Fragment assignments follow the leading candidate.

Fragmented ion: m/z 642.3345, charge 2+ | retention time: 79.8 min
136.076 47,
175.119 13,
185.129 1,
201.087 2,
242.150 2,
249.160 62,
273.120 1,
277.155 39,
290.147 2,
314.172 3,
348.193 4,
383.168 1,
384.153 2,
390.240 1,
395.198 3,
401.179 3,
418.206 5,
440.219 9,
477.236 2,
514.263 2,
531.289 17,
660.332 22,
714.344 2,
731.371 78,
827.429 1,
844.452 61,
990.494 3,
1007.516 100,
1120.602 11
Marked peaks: 1007.52: y8 | 731.37: y6 | 249.16: a2 | 844.45: y7 | 136.08: immonium Y | 277.16: b2 | 660.33: y5 | 531.29: y4 | 175.12: y1 | 1120.60: y9 | 440.22: b3 | 418.21: y3 | 348.19: int YLA | 314.17: int LAE | 990.49: y8-NH3 | 401.18: y3-NH3 | 714.34: y6-NH3 | 514.26: y4-NH3 | 290.15: y2 | 477.24: int YLAE | 201.09: int AE | 242.15: int LQ | 827.43: y7-NH3 | 390.24: int LYL | 273.12: y2-NH3 | 185.13: int LA
Match: YLYLAELQDR
Est. probability: 99%
Other possibilities: none
Chemical formula: C59H90N14O18
Mass error: -1.0 ppm
Measured neutral mass: 1282.654 Da

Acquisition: Experimental condition: organism: Cuerna striata; material: spermatostyles (pooled from several males); extract: SDS-PAGE gel slice, in-gel tryptic digest; fraction: gel slice 3. The protease here was trypsin. The experiment used Orbitrap Fusion Lumos as its mass spectrometer.